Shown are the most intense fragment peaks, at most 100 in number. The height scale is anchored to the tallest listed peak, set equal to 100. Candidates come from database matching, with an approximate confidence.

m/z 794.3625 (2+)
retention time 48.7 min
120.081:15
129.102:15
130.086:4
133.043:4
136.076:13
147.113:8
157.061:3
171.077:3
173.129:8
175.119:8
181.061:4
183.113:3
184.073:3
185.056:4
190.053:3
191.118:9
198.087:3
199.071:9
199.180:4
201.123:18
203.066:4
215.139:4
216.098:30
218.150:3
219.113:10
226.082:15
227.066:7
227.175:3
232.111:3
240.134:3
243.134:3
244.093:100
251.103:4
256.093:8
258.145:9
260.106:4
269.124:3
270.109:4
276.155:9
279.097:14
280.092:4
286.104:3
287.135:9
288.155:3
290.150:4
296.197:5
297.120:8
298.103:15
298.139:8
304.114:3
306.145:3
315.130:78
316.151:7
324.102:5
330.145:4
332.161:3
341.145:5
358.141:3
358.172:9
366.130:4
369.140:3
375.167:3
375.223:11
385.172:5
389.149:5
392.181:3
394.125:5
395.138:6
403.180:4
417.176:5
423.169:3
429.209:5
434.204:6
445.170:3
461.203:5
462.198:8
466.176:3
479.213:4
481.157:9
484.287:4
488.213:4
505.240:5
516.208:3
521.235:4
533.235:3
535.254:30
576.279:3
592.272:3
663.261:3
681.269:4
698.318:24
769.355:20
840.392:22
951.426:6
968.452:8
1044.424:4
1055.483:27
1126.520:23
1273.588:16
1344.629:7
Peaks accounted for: 147.11 -> y1 +K, 276.16 -> y2 +E, 375.22 -> y3 +V, 535.25 -> y4 +C[+57.0215], 698.32 -> y5 +Y, 769.36 -> y6 +A, 840.39 -> y7 +A, 968.45 -> y8 +Q, 1055.48 -> y9 +S, 1126.52 -> y10 +A, 1273.59 -> y11 +F, 1344.63 -> y12 +A, 244.09 -> b2 +NE, 315.13 -> b3 +A, 462.20 -> b4 +F, 533.24 -> b5 +A, 129.10 -> y1-H2O, 130.09 -> y1-NH3, 258.15 -> y2-H2O, 951.43 -> y8-NH3, 226.08 -> b2-H2O, 227.07 -> b2-NH3, 297.12 -> b3-H2O, 298.10 -> b3-NH3, 445.17 -> b4-NH3, 516.21 -> b5-NH3, 216.10 -> a2, 287.14 -> a3, 434.20 -> a4, 505.24 -> a5, 191.12 -> int. AF-CO, 219.11 -> int. AF, 232.11 -> int. C[+57.0215]V-CO, 260.11 -> int. C[+57.0215]V, 290.15 -> int. AFA, 306.15 -> int. FAS, 324.10 -> int. YC[+57.0215], 358.17 -> int. ASQA, 389.15 -> int. C[+57.0215]VE, 395.14 -> int. AYC[+57.0215], 423.17 -> int. YC[+57.0215]V, 466.18 -> int. AAYC[+57.0215], 120.08 -> Imm-F, 133.04 -> Imm-C(cam), 136.08 -> Imm-Y
Match: NEAFASQAAYC[+57.0215]VEK
Reliability: 99%
Mods: carbamidomethylation on C11 | Calculated monoisotopic mass: 1586.7035 Da | Precursor mass error: +4.4 ppm | Backbone bonds with an ion: 12 of 13 | Species: Homo sapiens | Precursor neutral mass: 1586.710 Da | Order not shown by the fragments: N1-E2

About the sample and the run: The biological source of the sample is Homo sapiens. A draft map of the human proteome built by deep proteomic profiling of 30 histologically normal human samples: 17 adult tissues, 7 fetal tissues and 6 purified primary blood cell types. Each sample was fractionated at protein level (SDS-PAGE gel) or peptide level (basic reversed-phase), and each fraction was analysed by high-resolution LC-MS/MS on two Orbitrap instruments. Conditions of this sample: clinical group: histologically normal; time: fetal; material: liver; extract: basic reversed-phase peptide fractionation; method: basic reversed-phase fractionation, LTQ Orbitrap Elite; fraction: 17. Precursors were fragmented using HCD.